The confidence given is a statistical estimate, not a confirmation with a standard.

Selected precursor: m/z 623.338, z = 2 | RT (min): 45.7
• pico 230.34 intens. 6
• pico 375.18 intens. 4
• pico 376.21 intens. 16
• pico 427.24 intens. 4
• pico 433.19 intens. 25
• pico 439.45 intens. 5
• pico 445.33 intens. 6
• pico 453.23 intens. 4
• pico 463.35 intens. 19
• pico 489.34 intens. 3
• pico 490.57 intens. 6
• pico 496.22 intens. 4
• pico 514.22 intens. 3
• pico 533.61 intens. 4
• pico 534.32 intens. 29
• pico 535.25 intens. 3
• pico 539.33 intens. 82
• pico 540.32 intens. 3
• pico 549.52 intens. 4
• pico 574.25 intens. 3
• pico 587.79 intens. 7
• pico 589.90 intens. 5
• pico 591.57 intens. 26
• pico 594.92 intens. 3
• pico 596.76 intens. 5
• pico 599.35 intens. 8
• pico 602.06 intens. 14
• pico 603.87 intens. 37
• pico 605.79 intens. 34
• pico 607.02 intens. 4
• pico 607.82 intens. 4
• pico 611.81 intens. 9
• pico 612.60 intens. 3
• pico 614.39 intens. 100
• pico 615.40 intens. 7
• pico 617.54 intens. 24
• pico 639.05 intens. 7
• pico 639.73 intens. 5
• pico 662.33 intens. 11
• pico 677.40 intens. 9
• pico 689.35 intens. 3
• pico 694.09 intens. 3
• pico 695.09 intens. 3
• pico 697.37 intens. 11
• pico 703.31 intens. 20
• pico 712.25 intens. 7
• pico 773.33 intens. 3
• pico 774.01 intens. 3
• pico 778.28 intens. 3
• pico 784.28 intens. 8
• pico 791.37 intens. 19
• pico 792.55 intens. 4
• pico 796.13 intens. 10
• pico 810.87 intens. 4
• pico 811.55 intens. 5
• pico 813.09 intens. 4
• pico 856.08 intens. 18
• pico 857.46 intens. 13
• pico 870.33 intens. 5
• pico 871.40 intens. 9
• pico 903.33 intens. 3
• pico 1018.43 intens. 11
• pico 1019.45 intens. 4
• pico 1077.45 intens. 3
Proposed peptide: QVFSSYTGK[TMT6plex]
Certainty: secure, 99%
Formula: C54[13C]4H89N12[15N]O17
Monoisotopic mass: 1244.6604 Da
Matched intensity: 32%
Bonds covered: 7 of 8
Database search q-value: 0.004
Order not shown by the fragments: Q1-V2
Matched peaks: precursor-H2O++ (614.39); y3 (534.32); y2 (433.19); y1 (376.21); y7 (1018.43); y4 (697.37); y6 (871.40); y5 (784.28); b6 (712.25); b8 (870.33); b3 (375.18); y7 isotope (1019.45); y3 isotope (535.25)

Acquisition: The study covers Homo sapiens and Mus musculus. Urea lysis, reduction/alkylation, methanol-chloroform precipitation, LysC/trypsin digestion, TMT10-plex labelling, basic-pH reversed-phase fractionation (12 fractions), nanoLC C18 with SPS-MS3 on an Orbitrap Fusion. Digested with trypsin. The data were collected using CID fragmentation. Expect fragment mass errors of up to 0.5 m/z.